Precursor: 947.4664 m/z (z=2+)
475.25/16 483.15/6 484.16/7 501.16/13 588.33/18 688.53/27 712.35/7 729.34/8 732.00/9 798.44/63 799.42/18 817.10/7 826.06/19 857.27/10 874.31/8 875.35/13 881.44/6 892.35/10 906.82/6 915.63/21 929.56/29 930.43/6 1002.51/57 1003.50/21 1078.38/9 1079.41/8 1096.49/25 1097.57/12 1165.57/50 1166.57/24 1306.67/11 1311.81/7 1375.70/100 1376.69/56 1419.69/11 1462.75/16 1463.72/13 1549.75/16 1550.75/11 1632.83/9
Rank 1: NETSSPIYGM(+15.99)PILNVDK [almost certain]
PTMs: oxidation on M10; Molecular formula: C82H132N20O29S; Share of listed intensity explained: 87%; Bonds covered: 9 of 16; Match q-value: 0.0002
Fragment matches: {"475.25": "y4", "501.16": "b5-H2O", "588.33": "y5", "688.53": "y12^2+", "712.35": "b7-NH3", "729.34": "b7", "732.00": "y13^2+", "798.44": "y7", "799.42": "y7 13C", "817.10": "y15-H2O^2+", "826.06": "y15^2+", "874.31": "b8-H2O", "875.35": "b8-NH3", "881.44": "y16-H2O^2+", "892.35": "b8", "1002.51": "y9", "1003.50": "y9 13C", "1078.38": "b10-H2O", "1096.49": "b10", "1097.57": "b10 13C", "1165.57": "y10", "1166.57": "y10 13C", "1306.67": "b12", "1375.70": "y12", "1376.69": "y12 13C", "1419.69": "b13", "1462.75": "y13", "1463.72": "y13 13C", "1549.75": "y14", "1550.75": "y14 13C", "1632.83": "b15 or y15-H2O"}

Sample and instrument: Species of origin: Mycobacterium tuberculosis variant bovis BCG. Digestion of the proteins employed trypsin. The peptides were measured on LTQ Orbitrap Velos Pro. MS2 resolution: low (0.5 m/z tolerance).